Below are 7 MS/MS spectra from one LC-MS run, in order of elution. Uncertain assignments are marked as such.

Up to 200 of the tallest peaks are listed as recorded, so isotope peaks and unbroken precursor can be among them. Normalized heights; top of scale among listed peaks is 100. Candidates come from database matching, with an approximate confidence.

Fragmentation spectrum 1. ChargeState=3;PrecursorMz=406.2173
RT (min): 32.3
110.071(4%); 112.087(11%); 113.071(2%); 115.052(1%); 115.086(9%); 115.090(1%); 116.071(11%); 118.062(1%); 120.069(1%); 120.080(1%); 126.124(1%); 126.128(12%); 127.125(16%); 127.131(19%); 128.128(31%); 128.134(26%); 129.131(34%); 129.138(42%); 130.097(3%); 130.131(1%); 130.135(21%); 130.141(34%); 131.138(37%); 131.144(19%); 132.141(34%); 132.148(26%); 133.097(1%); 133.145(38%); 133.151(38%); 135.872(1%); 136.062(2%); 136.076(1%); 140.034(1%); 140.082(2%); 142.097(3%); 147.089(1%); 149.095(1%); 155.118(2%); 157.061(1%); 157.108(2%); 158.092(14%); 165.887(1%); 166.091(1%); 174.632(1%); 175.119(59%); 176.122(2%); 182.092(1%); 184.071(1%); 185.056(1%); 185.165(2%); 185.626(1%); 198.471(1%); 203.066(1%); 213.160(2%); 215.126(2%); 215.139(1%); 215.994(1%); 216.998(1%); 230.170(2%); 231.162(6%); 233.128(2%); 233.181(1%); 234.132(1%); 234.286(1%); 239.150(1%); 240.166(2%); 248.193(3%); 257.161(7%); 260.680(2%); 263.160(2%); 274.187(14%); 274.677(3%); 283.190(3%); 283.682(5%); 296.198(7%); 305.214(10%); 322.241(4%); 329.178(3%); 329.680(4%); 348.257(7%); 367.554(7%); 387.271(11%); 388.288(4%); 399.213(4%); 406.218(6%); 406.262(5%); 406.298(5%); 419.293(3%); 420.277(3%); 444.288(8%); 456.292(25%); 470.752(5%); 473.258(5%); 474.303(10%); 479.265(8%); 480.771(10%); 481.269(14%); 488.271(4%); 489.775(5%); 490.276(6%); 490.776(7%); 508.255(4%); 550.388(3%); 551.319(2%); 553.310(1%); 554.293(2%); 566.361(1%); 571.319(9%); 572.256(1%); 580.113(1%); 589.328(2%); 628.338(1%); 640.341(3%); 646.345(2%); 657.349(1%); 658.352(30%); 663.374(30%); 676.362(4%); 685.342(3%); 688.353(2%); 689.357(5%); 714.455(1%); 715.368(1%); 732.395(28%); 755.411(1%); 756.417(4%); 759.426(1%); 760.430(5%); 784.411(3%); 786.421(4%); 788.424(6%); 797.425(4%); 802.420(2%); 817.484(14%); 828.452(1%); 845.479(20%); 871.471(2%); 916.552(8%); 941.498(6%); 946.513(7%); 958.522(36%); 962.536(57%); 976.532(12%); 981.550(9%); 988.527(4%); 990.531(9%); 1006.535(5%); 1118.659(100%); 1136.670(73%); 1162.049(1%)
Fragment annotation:
* 112.087 = immonium R-NH3
* 126.124 = reporter ion
* 126.128 = reporter ion
* 127.125 = reporter ion
* 127.131 = reporter ion
* 128.128 = reporter ion
* 128.134 = reporter ion
* 129.131 = reporter ion
* 129.138 = reporter ion
* 130.131 = reporter ion
* 130.135 = reporter ion
* 130.141 = reporter ion
* 131.138 = reporter ion
* 131.144 = reporter ion
* 132.141 = reporter ion
* 132.148 = reporter ion
* 133.145 = reporter ion
* 133.151 = reporter ion
* 157.108 = y1-H2O
* 158.092 = y1-NH3
* 175.119 = y1
* 176.122 = y1 13C
* 185.626 = y3-NH3++
* 231.162 = b1++
* 257.161 = y2-NH3
* 274.187 = y2
* 274.677 = b2++
* 305.214 = intact tag
* 329.680 = y6-H3PO4++
* 387.271 = y3
* 406.218 = parent+++
* 456.292 = y4-H3PO4
* 571.319 = y5-H3PO4
* 646.345 = b3-NH3
* 658.352 = y6-H3PO4
* 663.374 = b3
* 732.395 = b4-H3PO4
* 845.479 = b5-H3PO4
Top candidate: (+304.21)-RSDS(+79.97)LVR, 0.90
Modifications: a TMTpro tag on the N-terminus and phosphorylation on S4
Formula: C41[13C]7H87N14[15N]2O18P
Precursor mass error: +0.3 ppm
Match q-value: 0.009

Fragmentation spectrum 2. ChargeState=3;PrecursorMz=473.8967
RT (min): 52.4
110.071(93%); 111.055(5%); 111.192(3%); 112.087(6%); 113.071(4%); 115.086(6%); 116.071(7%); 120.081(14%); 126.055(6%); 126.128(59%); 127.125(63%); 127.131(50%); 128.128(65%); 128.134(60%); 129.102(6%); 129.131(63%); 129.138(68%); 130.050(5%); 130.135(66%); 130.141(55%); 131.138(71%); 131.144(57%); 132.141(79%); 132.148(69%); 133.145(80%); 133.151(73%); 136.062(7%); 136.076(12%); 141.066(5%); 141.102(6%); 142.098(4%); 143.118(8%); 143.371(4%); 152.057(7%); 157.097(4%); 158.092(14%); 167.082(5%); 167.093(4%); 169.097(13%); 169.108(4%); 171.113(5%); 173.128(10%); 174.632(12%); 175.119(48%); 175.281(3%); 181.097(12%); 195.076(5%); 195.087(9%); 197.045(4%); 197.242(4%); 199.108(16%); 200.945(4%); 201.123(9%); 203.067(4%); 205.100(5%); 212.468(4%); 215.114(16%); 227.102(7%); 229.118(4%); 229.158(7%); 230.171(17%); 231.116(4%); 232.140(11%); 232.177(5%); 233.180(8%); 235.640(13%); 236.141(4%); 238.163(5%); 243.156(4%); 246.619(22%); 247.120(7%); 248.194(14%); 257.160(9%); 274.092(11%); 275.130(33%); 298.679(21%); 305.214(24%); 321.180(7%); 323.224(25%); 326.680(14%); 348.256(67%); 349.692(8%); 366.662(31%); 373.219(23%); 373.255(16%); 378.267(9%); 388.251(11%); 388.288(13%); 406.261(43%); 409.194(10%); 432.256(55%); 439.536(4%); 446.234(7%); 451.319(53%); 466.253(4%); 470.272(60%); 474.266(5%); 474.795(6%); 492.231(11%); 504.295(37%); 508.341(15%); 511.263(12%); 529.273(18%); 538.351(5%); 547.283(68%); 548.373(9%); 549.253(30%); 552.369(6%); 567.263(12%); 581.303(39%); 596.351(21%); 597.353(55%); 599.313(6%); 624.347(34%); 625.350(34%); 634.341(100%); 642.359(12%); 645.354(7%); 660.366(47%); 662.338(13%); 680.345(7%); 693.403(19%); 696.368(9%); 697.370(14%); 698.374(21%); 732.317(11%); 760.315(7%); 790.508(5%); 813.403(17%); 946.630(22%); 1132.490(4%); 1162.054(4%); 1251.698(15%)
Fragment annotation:
* 112.087 = immonium R-NH3
* 126.128 = reporter ion
* 127.125 = reporter ion
* 127.131 = reporter ion
* 128.128 = reporter ion
* 128.134 = reporter ion
* 129.131 = reporter ion
* 129.138 = reporter ion
* 130.135 = reporter ion
* 130.141 = reporter ion
* 131.138 = reporter ion
* 131.144 = reporter ion
* 132.141 = reporter ion
* 132.148 = reporter ion
* 133.145 = reporter ion
* 133.151 = reporter ion
* 158.092 = y1-NH3
* 175.119 = y1
* 215.114 = y2-NH3
* 232.140 = y2
* 275.130 = y5++
* 305.214 = intact tag
* 378.267 = a1
* 406.261 = b1
* 549.253 = y5
* 660.366 = b4-H3PO4
* 662.338 = y6
Top candidate: (+304.21)-TNAS(+79.97)ISETGR, 0.25; alternatively other, 0.75

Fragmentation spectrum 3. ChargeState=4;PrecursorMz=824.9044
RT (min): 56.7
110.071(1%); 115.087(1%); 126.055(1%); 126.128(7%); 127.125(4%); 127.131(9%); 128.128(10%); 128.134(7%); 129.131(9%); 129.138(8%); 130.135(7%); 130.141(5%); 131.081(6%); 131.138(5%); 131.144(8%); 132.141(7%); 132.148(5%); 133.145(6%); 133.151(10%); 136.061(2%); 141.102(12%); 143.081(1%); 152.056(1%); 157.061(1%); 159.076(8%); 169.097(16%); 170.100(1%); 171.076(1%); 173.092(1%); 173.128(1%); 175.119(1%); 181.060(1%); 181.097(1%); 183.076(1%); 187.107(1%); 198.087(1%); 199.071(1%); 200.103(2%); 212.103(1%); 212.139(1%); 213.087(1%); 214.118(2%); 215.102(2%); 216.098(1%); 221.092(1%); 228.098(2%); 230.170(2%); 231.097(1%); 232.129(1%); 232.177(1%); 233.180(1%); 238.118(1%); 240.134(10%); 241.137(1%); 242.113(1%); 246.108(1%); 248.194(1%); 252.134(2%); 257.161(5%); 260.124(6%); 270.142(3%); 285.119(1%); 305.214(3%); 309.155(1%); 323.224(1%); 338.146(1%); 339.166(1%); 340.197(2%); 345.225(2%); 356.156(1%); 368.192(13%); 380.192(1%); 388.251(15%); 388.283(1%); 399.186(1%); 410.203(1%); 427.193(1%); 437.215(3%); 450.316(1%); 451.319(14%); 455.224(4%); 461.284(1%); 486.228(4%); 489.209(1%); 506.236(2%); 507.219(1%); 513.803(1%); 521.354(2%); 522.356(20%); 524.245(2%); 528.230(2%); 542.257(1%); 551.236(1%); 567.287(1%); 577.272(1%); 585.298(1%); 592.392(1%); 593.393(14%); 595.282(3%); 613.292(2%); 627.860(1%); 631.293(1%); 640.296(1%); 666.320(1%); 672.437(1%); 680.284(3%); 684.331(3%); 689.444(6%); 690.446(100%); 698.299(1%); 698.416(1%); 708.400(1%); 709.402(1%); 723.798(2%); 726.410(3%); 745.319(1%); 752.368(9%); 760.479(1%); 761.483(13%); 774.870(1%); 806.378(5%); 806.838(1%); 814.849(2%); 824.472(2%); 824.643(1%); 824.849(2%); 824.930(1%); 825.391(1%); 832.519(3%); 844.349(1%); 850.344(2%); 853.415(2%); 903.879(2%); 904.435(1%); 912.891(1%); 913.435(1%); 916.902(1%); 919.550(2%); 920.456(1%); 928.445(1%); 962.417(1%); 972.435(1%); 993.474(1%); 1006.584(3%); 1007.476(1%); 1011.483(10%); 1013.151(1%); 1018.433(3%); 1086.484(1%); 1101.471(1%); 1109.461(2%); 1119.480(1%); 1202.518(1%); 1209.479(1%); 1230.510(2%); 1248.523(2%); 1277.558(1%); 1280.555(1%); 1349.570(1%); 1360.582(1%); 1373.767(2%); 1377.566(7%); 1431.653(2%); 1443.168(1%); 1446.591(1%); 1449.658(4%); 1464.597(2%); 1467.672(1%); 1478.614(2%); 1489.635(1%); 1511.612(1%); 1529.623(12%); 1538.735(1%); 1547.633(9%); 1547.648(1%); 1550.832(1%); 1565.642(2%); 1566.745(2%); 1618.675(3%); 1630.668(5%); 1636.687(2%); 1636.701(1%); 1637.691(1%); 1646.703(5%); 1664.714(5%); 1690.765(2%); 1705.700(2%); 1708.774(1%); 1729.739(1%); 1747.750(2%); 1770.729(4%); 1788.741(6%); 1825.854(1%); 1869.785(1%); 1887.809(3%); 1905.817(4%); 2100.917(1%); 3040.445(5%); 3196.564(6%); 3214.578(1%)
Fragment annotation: no ion series assigned
Top candidate: no confident match

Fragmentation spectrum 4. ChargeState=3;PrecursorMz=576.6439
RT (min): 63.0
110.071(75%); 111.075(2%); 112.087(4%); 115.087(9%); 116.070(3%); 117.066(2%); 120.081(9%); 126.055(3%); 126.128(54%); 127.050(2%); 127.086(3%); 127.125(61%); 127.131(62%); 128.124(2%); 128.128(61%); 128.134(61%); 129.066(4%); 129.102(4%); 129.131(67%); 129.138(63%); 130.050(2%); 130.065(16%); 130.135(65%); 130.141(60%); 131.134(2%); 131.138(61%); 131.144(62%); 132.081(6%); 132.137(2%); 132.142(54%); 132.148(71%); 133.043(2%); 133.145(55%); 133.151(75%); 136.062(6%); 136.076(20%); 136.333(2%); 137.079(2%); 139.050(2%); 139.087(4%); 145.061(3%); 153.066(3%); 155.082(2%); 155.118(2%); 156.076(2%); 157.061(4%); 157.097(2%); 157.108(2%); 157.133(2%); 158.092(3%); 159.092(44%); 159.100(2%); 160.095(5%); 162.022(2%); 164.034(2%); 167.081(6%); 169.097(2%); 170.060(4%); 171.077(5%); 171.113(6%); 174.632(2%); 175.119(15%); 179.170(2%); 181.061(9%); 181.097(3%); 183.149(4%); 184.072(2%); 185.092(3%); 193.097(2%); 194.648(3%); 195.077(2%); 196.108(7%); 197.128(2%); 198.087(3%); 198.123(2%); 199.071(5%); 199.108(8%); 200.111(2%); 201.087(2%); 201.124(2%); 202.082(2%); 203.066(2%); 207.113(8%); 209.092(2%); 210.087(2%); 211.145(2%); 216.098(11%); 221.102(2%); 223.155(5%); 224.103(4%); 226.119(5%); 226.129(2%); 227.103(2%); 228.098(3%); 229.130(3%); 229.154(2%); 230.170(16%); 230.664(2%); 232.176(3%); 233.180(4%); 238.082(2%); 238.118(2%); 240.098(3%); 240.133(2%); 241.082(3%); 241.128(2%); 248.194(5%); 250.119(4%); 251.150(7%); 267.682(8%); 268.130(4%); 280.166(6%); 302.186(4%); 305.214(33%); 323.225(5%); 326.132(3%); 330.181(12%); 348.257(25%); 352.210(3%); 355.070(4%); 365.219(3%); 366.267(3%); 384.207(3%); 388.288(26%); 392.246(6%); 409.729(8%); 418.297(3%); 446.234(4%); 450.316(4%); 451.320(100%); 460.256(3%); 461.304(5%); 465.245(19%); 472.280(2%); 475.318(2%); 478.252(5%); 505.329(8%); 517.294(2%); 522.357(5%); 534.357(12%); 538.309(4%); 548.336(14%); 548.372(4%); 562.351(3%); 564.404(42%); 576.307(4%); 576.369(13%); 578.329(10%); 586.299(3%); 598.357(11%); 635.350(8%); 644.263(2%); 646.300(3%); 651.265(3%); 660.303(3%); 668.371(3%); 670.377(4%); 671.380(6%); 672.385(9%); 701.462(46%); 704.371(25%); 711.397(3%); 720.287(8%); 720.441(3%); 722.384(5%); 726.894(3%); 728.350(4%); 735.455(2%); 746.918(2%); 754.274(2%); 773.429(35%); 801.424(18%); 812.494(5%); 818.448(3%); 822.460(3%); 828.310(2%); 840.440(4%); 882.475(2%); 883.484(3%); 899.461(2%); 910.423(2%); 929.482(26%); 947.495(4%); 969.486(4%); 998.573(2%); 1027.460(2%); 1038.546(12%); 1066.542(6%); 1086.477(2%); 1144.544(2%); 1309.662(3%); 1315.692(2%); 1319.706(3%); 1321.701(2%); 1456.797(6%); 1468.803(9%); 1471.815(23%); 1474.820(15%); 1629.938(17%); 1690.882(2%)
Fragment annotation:
* 110.071 = immonium H
* 111.075 = immonium H 13C
* 126.128 = reporter ion
* 127.125 = reporter ion
* 127.131 = reporter ion
* 128.124 = reporter ion
* 128.128 = reporter ion
* 128.134 = reporter ion
* 129.131 = reporter ion
* 129.138 = reporter ion
* 130.135 = reporter ion
* 130.141 = reporter ion
* 131.134 = reporter ion
* 131.138 = reporter ion
* 131.144 = reporter ion
* 132.137 = reporter ion
* 132.142 = reporter ion
* 132.148 = reporter ion
* 133.043 = immonium C(cam)
* 133.145 = reporter ion
* 133.151 = reporter ion
* 305.214 = intact tag
* 451.320 = y1
* 465.245 = b1
* 564.404 = y2
* 578.329 = b2
* 635.350 = b3
* 701.462 = y3
* 704.371 = b4-H3PO4
* 801.424 = b5-H3PO4
* 812.494 = y4-NH3
* 929.482 = b6-H3PO4
* 1027.460 = b6
* 1066.542 = b7-H3PO4
Top candidate: (+304.21)-C(+57.02)LGS(+79.97)PQHLK(+304.21), 0.50; alternatively (+304.21)-C(+57.02)LGS(+79.97)PQHIK(+304.21), 0.50
The I/L forms fit the peaks equally well.

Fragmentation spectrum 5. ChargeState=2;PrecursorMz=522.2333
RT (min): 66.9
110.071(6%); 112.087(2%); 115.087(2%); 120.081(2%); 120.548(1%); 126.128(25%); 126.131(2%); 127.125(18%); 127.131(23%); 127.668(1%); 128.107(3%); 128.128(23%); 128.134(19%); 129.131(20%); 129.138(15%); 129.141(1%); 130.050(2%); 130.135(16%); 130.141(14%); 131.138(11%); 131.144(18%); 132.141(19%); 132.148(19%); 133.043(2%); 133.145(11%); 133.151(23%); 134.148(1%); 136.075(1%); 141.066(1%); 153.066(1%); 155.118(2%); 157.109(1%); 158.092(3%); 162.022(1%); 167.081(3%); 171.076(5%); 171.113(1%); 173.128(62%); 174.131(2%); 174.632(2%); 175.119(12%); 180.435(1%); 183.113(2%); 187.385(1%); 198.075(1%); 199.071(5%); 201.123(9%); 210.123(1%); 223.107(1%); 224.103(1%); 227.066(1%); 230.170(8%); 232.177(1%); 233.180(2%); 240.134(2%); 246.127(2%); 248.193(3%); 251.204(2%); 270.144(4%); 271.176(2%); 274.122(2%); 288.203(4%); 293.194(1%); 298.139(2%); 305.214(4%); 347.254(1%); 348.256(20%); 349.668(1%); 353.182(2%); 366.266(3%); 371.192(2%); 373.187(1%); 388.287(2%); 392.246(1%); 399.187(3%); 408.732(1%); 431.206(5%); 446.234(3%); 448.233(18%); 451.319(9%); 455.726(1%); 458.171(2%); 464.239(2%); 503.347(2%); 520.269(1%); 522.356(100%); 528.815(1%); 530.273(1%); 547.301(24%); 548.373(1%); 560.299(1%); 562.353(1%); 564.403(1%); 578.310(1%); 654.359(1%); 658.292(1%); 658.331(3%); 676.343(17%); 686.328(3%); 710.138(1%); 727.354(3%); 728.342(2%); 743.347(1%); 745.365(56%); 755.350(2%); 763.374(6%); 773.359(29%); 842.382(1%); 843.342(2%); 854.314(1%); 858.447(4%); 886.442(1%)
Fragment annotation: no ion series assigned
Top candidate: unidentified

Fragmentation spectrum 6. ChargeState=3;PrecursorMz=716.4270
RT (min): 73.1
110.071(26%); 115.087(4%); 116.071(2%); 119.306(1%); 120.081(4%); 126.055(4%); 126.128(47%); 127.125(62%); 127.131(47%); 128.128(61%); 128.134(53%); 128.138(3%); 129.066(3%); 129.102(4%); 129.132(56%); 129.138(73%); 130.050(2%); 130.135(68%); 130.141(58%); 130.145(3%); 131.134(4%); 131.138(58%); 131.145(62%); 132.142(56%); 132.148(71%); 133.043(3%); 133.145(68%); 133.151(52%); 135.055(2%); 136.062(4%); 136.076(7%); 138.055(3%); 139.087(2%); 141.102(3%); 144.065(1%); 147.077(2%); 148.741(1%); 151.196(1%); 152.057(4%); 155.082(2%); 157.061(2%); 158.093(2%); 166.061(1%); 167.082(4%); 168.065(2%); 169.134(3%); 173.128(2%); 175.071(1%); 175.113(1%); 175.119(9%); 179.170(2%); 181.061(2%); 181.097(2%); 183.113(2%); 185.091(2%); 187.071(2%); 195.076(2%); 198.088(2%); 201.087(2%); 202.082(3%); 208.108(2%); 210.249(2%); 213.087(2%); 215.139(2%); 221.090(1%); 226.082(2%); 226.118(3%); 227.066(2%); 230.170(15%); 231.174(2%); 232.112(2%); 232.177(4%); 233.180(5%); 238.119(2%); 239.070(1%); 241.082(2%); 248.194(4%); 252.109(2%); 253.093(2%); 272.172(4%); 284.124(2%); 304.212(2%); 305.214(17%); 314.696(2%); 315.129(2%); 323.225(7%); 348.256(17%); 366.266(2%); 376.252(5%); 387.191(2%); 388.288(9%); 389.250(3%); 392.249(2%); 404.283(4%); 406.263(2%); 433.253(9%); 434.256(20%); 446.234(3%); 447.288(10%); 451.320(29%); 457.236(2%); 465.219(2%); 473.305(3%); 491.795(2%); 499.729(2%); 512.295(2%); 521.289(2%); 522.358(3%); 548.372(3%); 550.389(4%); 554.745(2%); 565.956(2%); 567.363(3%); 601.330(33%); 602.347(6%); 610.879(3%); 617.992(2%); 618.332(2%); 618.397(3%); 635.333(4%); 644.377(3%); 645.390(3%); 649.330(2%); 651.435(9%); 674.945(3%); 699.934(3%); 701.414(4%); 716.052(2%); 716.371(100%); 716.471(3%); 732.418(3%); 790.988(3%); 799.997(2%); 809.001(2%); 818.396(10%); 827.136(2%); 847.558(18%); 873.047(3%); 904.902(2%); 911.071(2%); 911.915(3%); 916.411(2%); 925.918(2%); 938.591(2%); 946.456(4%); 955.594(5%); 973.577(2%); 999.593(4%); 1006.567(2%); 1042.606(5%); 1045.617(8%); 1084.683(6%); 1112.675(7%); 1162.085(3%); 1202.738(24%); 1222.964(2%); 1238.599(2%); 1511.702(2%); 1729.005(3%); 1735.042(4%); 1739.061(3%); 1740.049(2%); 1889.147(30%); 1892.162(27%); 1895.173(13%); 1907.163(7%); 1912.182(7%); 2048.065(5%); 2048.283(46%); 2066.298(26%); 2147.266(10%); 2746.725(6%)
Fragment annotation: no ion series assigned
Top candidate: no confident match

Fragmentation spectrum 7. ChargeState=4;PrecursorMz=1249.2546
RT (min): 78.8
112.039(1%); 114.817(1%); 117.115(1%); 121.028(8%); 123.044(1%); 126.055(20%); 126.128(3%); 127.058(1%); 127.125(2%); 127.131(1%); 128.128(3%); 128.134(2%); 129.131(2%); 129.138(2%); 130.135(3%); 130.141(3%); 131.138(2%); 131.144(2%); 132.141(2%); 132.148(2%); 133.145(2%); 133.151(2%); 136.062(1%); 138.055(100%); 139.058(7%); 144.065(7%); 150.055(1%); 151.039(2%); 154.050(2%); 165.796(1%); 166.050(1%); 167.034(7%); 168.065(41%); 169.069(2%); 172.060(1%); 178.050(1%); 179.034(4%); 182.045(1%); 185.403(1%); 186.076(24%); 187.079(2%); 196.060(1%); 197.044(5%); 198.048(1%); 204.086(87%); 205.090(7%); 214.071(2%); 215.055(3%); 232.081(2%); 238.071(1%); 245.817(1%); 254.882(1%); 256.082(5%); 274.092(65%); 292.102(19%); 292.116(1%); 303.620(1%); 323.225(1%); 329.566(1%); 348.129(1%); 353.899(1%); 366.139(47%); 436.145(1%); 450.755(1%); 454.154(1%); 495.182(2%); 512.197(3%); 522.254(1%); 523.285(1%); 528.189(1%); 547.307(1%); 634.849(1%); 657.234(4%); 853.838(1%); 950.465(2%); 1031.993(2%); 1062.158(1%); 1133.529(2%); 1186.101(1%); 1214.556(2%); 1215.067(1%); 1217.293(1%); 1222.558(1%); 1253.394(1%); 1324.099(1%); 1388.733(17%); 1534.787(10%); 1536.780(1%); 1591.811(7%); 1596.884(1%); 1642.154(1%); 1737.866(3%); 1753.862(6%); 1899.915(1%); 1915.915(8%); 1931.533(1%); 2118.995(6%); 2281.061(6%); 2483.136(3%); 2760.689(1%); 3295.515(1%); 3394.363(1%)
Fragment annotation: no ion series assigned
Top candidate: no reliable match

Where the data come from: The sample was sourced from Rattus norvegicus. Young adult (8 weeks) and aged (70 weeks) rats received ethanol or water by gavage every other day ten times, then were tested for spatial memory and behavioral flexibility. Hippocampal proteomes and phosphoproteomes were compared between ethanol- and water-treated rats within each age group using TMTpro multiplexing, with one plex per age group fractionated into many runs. Sample conditions: material: hippocampus; time: aged (70 weeks old at start); extract: phosphopeptide enrichment; tmt mix: ethanol gavage and water gavage rats; fraction: 4. The protease here was trypsin. Measured on Q Exactive HF.